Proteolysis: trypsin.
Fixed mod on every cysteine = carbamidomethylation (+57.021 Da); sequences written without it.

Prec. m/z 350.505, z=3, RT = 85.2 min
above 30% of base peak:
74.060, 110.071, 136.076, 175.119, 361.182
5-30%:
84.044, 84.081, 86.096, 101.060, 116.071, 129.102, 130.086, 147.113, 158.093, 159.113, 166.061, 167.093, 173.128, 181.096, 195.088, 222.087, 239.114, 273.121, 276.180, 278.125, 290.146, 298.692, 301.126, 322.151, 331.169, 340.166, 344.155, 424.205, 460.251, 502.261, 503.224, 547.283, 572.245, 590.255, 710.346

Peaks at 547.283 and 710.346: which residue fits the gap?
The gap is 163.063, which matches tyrosine (Y), residue mass 163.063.

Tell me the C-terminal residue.
R, arginine.

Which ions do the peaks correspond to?
74.060 [a1], 110.071 [immonium H], 136.076 [immonium Y], 158.093 [y1-NH3], 175.119 [y1], 181.096 [y3^2+], 239.114 [int(TH)], 273.121 [y2-NH3], 290.146 [y2], 322.151 [b3-H2O], 344.155 [y3-NH3], 361.182 [y3], 424.205 [y7^2+], 460.251 [y4], 503.224 [b4], 547.283 [y5], 572.245 [b5-H2O], 590.255 [b5], 710.346 [y6]

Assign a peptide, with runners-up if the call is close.
1. TTHYSVADR (prob. 0.99)